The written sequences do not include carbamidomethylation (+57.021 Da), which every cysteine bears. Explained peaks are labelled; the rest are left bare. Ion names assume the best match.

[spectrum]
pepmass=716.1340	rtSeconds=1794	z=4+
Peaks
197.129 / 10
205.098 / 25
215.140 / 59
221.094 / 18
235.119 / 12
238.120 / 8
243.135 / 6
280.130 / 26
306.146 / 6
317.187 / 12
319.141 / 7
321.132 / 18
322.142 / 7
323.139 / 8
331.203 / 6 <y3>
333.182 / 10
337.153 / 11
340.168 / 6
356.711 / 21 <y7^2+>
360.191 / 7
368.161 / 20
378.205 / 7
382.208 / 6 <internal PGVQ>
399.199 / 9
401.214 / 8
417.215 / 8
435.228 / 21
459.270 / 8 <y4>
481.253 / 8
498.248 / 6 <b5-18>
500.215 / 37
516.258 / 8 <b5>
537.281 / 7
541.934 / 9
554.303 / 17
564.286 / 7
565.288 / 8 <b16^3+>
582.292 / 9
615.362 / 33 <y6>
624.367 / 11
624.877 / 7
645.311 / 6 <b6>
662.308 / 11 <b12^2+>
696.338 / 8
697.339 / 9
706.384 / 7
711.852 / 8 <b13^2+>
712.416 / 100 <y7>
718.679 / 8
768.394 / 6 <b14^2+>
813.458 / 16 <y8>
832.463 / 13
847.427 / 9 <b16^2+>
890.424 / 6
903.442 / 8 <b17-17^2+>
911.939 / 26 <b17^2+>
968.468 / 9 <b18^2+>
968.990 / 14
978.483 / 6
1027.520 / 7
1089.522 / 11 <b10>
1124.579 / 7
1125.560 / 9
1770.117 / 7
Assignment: MGQKAETQSQPHVLSAELLTPGVQGVR
Chance of being right: 99%
Close rivals: -
Calculated monoisotopic mass: 2860.4865 Da
Intensity explained: 36%
Bond coverage: 14 of 26
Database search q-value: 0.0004

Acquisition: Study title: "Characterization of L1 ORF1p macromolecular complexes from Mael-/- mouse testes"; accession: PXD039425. The sample analysed here came from Mus musculus. Recorded for this sample: strain: C57BL/6; material: testis extract; genotype: Mael knockout; time: 3 months of age; treatment: anti-ORF1p immunoprecipitation; rnase treatment: none. For digestion, trypsin was used. Spectra were recorded on Q Exactive using HCD fragmentation.